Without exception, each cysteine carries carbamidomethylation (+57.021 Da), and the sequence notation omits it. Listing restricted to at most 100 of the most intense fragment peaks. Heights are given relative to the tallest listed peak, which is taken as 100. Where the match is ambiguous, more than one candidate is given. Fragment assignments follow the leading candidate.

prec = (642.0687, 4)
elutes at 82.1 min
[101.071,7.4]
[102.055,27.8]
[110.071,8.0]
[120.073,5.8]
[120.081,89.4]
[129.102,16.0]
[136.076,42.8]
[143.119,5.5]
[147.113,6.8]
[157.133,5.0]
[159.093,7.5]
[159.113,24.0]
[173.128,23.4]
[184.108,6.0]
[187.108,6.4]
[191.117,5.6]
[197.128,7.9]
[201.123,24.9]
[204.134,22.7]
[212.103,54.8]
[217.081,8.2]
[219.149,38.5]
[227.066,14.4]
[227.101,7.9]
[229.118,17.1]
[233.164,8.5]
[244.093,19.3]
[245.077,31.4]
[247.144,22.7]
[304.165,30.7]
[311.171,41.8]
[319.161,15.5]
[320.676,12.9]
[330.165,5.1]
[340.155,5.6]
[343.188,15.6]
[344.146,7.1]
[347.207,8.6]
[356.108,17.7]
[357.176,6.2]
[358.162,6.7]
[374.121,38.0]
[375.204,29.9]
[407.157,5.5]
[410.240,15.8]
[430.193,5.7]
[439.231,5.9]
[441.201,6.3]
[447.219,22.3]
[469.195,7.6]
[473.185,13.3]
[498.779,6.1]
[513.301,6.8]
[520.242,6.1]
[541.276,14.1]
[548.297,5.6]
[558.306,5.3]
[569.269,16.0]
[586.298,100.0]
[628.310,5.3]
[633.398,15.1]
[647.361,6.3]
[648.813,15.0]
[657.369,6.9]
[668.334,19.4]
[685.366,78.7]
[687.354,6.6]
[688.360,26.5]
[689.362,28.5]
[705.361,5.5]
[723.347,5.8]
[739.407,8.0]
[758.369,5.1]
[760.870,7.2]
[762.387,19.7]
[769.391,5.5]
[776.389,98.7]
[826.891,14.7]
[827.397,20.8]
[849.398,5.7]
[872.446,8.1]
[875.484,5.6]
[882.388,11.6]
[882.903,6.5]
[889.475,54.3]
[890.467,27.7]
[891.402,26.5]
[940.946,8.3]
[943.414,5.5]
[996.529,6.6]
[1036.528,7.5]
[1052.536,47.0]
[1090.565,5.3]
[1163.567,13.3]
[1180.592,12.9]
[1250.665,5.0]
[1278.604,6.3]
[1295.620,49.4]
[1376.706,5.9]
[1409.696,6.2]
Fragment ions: 159.113 (y_3 2+ +GKI), 769.391 (y_13 2+), 247.144 (b_2 +VF), 304.165 (b_3 +G), 375.204 (b_4 +A), 586.298 (b_6 +PN), 685.366 (b_7 +V), 760.870 (y_13-NH3 2+), 569.269 (b_6-NH3), 668.334 (b_7-NH3), 219.149 (a_2), 347.207 (a_4), 558.306 (a_6), 657.369 (a_7), 311.171 (internal PNV), 344.146 (internal VED), 356.108 (internal EDE-H2O), 357.176 (internal IDQ), 358.162 (internal DEI), 374.121 (internal EDE), 407.157 (internal DQY), 410.240 (internal PNVV), 430.193 (internal KQ[+0.9840]DG), 473.185 (internal VEDE), 520.242 (internal IDQY), 101.071 (imm Q), 102.055 (imm E), 120.081 (imm F), 136.076 (imm Y)
Likeliest peptide: VFGAPNVVEDEIDQYLSKQ[+0.9840]DGKI (0.50); VFGAPNVVEDEIDQ[+0.9840]YLSKQDGKI (0.35)
The fragments leave the site open.
Species: Homo sapiens
Precursor neutral mass: 2564.246 Da

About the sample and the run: Organism of origin: Homo sapiens. Precursor fragmentation: HCD.